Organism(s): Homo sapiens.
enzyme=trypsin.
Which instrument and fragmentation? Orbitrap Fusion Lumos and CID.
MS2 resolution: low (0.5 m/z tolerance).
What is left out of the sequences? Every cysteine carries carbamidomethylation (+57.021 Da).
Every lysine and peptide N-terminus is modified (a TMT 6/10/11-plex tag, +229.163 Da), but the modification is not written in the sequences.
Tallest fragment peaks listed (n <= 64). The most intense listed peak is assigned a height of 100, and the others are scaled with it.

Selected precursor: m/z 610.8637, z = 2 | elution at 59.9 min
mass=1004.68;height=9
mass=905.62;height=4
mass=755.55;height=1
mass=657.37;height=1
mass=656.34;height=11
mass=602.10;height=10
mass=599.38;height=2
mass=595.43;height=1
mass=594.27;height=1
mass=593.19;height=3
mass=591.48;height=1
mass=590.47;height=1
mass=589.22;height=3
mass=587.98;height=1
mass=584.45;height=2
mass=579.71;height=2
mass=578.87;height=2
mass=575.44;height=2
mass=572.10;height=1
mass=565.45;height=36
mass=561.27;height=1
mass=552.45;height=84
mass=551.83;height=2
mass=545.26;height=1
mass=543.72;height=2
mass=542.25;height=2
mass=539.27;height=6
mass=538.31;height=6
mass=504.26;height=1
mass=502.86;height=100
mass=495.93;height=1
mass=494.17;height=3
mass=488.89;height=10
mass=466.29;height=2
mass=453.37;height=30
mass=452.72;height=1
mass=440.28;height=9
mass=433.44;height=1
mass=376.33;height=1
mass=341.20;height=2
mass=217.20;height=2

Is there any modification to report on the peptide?
None.

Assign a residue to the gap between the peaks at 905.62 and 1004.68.
The observed gap, 99.06, agrees with the residue mass of valine (V), 99.07.

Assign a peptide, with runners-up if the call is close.
1. HVVPNEVVV (secure, 99%)

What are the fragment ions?
  217.20 y(2)
  453.37 b(6)++
  502.86 b(7)++
  552.45 b(8)++
  565.45 b(3)
  602.10 parent-H2O++
  656.34 y(6)
  657.37 y(6) iso1
  905.62 b(6)
  1004.68 b(7)